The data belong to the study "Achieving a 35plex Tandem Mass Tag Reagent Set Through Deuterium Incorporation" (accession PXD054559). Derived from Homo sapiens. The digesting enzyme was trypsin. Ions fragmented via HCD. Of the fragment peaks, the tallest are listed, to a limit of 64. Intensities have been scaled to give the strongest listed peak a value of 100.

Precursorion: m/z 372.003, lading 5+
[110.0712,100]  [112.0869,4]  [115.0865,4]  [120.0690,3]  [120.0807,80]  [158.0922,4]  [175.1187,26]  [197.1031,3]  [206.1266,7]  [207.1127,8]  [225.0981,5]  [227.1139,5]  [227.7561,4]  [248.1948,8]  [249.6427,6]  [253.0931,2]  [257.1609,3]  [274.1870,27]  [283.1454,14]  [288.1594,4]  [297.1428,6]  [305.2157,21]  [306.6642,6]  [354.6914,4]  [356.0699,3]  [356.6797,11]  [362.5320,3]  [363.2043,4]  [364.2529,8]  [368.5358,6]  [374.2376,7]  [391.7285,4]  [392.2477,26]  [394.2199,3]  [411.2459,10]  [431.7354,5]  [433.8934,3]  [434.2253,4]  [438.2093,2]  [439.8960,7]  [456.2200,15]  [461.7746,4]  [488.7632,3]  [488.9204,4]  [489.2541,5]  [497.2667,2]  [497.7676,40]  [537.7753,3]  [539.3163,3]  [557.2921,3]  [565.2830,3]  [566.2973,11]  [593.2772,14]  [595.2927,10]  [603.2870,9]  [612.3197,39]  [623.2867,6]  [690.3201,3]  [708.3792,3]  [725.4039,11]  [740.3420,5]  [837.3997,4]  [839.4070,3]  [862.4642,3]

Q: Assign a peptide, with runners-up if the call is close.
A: (tmtpro)-SFSRPDHLNSHVR - 0.99

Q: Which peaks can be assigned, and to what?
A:
Imm-H: 110.0712
Imm-R-NH3: 112.0869
Imm-F: 120.0807
y1-NH3: 158.0922
y1: 175.1187
internal-SH-CO: 197.1031
y3 2+: 206.1266
internal-SH: 225.0981
y4 2+: 249.6427
internal-DH: 253.0931
y2-NH3: 257.1609
y2: 274.1870
y7 3+: 288.1594
tag ion: 305.2157
y5 2+: 306.6642
y6-NH3 2+: 354.6914
y6 2+: 363.2043
a1: 364.2529
b4 2+: 391.7285
b1: 392.2477
y3-NH3: 394.2199
y3: 411.2459
y7 2+: 431.7354
internal-NSHV: 438.2093
y11 3+: 439.8960
internal-SRPD: 456.2200
b6-H2O 2+: 488.7632
y12 3+: 488.9204
y8 2+: 489.2541
b6 2+: 497.7676
y9 2+: 537.7753
b2: 539.3163
b7-H2O 2+: 557.2921
b7 2+: 566.2973
y5-NH3: 595.2927
y5: 612.3197
y6-NH3: 708.3792
y6: 725.4039
y7: 862.4642

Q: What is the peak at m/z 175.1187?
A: Peak m/z 175.1187 -> y1: the last residue (R), charge 1+.

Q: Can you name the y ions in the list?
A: y1, y2, y3, y4, y5, y6, y7, y8, y9, y11 and y12.

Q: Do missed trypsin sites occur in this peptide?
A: None were missed.